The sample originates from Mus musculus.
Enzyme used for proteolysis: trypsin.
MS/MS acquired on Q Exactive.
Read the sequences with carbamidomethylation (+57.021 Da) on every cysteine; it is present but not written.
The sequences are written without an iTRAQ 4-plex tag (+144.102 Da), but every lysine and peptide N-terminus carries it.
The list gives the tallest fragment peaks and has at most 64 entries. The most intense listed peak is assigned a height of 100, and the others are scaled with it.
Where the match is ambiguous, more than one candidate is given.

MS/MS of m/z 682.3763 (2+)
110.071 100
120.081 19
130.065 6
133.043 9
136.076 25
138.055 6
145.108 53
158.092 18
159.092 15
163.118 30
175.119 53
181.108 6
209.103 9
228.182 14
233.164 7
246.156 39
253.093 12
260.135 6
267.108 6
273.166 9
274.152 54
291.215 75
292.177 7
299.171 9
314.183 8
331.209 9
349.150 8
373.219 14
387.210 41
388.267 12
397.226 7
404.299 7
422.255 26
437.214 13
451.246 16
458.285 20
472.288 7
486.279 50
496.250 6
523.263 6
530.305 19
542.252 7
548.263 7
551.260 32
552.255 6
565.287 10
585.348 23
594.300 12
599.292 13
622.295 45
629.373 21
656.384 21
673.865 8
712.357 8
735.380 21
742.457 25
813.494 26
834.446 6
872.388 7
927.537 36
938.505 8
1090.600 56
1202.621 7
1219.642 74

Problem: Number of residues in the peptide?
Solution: 11 residues long.

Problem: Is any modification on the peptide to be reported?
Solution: No, nothing to report.

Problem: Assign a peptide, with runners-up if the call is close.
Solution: EYNALVAQGVR
How sure: confident

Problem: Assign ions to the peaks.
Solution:
imm(Y)	136.076
intact tag	145.108
y1-17	158.092
y1	175.119
a1	246.156
b1	274.152
internal-NAL	299.171
y3-17	314.183
y3	331.209
internal-YNA	349.150
b2	437.214
a3	523.263
y5	530.305
b3	551.260
a4	594.300
b4	622.295
y6	629.373
parent-17(2+)	673.865
b5	735.380
y7	742.457
y8	813.494
b6	834.446
y9	927.537
y10	1090.600

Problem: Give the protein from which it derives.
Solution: Mth938 domain-containing protein (Aamdc, Q8R0P4), residues 103 to 113.

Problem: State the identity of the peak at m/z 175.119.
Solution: Assignment for m/z 175.119: y1, i.e. the last residue (R), charge 1+.

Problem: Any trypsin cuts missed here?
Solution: Zero.

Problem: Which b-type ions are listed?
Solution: b1, b2, b3, b4, b5 and b6.